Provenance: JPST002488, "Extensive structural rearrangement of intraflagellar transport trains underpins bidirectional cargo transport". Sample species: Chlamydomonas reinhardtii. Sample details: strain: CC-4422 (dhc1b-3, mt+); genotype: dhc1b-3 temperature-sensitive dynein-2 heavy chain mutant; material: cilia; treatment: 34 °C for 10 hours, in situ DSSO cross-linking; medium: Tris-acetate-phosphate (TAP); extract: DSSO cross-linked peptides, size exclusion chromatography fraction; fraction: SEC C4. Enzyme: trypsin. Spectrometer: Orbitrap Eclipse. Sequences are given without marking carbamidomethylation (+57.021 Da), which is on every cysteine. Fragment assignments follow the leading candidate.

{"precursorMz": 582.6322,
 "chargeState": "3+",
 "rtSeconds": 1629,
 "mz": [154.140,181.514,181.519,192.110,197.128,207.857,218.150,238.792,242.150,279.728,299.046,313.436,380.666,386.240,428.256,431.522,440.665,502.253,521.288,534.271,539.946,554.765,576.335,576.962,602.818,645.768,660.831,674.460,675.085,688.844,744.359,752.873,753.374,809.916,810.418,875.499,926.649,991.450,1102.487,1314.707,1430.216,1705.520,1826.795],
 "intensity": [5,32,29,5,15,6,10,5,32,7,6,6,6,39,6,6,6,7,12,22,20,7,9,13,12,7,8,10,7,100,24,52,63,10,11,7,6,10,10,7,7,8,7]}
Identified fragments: y2 = 218.150, y4 = 386.240, y8^2 = 428.256, y10^2 = 521.288, y11^2 = 602.818, y13^2 = 688.844, y14^2 = 752.873, y14^3 = 502.253, y15^3 = 539.946, b3 = 242.150, y14-17^2 = 744.359, precursor-17^3 = 576.962, int(VP) = 197.128, y14^2+i = 753.374
Hits:
1) GALQGDYGERDVVPAAK | very likely
Molecular formula: C75H120N22O26 | Calculated mass: 1744.8744 Da | Precursor mass error: +0.2 ppm | Matched intensity: 60% | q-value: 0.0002 | Taxon: Chlamydomonas reinhardtii | Precursor neutral mass: 1744.875 Da